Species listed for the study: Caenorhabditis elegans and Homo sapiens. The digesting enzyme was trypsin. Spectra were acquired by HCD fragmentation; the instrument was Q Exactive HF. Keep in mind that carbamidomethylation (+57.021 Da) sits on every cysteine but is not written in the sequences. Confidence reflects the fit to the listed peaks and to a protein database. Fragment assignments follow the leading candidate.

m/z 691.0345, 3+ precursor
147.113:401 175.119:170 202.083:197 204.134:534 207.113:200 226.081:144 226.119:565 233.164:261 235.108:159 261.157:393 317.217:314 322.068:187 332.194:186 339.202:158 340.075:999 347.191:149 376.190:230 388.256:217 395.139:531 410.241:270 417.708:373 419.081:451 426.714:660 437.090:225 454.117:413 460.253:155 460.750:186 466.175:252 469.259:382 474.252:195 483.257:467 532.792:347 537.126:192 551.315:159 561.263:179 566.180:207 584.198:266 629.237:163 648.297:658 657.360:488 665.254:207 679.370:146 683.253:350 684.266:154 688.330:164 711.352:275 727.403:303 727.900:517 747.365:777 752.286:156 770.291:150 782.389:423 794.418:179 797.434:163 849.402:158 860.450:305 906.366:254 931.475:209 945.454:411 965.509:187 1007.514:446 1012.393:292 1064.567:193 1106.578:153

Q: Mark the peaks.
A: y7 = 747.365; b7^2 = 426.714; y6 = 648.297; b8^2 = 483.257; y9 = 1007.514; y1 = 147.113; y2 = 261.157; b7-H2O^2 = 417.708; b9^2 = 532.792; y8 = 860.450; b6^2 = 376.190; b8-H2O^2 = 474.252; b9 = 1064.567; b8 = 965.509; y3 = 332.194; y5 = 561.263; y10 = 1106.578

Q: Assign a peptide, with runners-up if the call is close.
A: KIEEHNTLVFIVSNDANK - 0.99

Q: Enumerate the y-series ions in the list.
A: y1, y2, y3, y5, y6, y7, y8, y9 and y10.

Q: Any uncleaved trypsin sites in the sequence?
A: 1, namely after K1.

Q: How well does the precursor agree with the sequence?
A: Since the calculated m/z is 691.0321, the error works out to +3.4 ppm.

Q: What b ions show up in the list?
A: b6, b7, b8 and b9.